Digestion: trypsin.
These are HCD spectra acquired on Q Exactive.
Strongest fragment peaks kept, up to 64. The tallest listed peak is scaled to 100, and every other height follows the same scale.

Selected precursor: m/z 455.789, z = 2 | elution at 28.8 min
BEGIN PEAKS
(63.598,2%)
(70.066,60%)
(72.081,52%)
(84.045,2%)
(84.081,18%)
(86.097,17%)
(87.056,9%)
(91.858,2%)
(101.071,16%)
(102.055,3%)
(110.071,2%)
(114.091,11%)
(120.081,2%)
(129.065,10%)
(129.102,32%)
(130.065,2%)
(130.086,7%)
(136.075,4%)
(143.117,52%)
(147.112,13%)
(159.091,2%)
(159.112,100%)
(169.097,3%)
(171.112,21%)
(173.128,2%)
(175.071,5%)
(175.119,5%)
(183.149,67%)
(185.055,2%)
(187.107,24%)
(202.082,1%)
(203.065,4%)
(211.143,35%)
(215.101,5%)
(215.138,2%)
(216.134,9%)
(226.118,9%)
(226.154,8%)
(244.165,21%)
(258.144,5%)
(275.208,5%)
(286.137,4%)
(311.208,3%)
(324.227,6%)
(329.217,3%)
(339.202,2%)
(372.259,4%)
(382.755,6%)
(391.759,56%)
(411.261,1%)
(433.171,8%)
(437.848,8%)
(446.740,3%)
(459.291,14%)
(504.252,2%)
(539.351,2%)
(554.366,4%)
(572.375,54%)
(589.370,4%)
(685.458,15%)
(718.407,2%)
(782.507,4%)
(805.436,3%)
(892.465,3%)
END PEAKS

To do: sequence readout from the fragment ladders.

In neutral form, the 2+ precursor at m/z 455.789 has a mass of 909.563 Da.

y series | from C-terminus | start H2O + H+ (19.018):
y1 147.112: +128.094 = K
y2 244.165: +97.053 = P
y3 372.259: +128.094 = K
y4 459.291: +87.032 = S
y5 572.375: +113.084 = L/I
y6 685.458: +113.083 = L/I
y7 782.507: +97.049 = P
Subtract the last y ion from the whole peptide (MH+): 128.06 = a gap (could be Q, or A + G, in either order)

Here is the b series, read from the N-terminus and starting from a proton (1.007):
b 129.065: +128.058 = a gap (could be Q, or A + G, in either order)
b 226.118: +97.053 = P
b 339.202: +113.084 = L/I

The steps fix (128.058 Da)PLLSKPK, where a mass stands for residues that they leave open. Read L as L or I.

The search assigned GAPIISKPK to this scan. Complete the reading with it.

128.058: GA, 128.059 by calculation
The whole peptide comes to 909.565 Da, against 909.563 measured.

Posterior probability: 99%
Assignments: 70.066 imm. P | 84.081 imm. K-NH3 | 86.097 imm. L/I | 101.071 a(2) | 129.065 b(2) | 129.102 y(1)-H2O | 130.086 y(1)-NH3 | 147.112 y(1) | 226.118 b(3) | 226.154 y(2)-H2O | 244.165 y(2) | 311.208 a(4) | 324.227 int(PII) | 329.217 int(ISK) | 339.202 b(4) | 372.259 y(3) | 382.755 y(7)-H2O++ | 391.759 y(7)++ | 411.261 int(PIIS) | 459.291 y(4) | 539.351 int(PIISK) | 554.366 y(5)-H2O | 572.375 y(5) | 685.458 y(6) | 782.507 y(7)